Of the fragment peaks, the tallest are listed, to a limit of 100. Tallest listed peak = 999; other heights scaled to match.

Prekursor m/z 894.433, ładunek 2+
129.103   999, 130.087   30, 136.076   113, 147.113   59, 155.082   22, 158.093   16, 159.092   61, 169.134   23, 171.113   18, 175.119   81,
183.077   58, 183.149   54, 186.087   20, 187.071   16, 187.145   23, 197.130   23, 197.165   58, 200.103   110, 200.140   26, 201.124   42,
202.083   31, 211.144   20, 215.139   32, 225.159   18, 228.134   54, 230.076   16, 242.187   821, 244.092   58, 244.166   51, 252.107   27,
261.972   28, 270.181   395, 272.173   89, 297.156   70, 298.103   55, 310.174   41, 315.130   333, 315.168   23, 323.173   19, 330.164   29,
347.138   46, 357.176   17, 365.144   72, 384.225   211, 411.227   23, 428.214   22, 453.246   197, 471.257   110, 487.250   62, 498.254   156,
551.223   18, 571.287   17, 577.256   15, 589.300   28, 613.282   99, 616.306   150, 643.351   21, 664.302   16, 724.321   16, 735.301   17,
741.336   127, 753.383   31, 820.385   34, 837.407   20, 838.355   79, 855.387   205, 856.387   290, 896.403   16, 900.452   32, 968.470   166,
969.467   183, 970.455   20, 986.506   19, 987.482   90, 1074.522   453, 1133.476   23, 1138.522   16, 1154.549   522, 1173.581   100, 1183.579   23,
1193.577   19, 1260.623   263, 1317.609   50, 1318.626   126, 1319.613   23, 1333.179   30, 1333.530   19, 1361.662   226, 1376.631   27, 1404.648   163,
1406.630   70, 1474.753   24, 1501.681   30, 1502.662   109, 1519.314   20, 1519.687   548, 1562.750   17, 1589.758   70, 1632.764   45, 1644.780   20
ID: (+57.02)-VLNSYWINQDSTYK
Est. probability: 0.75
Peak labels:
m/z 147.113: y1
m/z 310.174: y2
m/z 411.227: y3
m/z 498.254: y4
m/z 613.282: y5
m/z 741.336: y6
m/z 855.387: y7
m/z 968.470: y8
m/z 1154.549: y9
m/z 1317.609: y10
m/z 1404.648: y11
m/z 270.181: b2
m/z 384.225: b3
m/z 471.257: b4
m/z 820.385: b6
m/z 130.087: y1-NH3
m/z 724.321: y6-NH3
m/z 838.355: y7-NH3
m/z 1501.681: y12-NH3
m/z 453.246: b4-H2O
m/z 616.306: b5-H2O
m/z 129.103: a1
m/z 242.187: a2
m/z 200.140: internal LN-CO
m/z 202.083: internal NS
m/z 228.134: internal LN
m/z 244.092: internal QD
m/z 297.156: internal LNS-H2O
m/z 315.168: internal LNS
m/z 347.138: internal NSY-H2O
m/z 365.144: internal NSY
m/z 551.223: internal NSYW
m/z 136.076: imm. Y
m/z 159.092: imm. W
m/z 969.467: y8 13C

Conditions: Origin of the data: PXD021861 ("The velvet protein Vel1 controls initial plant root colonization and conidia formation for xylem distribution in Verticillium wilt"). Taxon: Verticillium dahliae JR2. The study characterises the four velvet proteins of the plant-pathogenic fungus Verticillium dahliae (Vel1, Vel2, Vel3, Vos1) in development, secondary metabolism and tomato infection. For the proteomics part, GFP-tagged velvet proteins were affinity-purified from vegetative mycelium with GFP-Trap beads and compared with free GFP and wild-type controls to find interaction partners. Conditions of this sample: strain: JR2; material: mycelium; medium: potato dextrose medium; time: 72 h growth; extract: GFP-Trap affinity pull-down. Protease used: trypsin. MS used: Q Exactive HF. Multiply charged fragments may be listed at their singly charged m/z, since the data were charge-deconvoluted.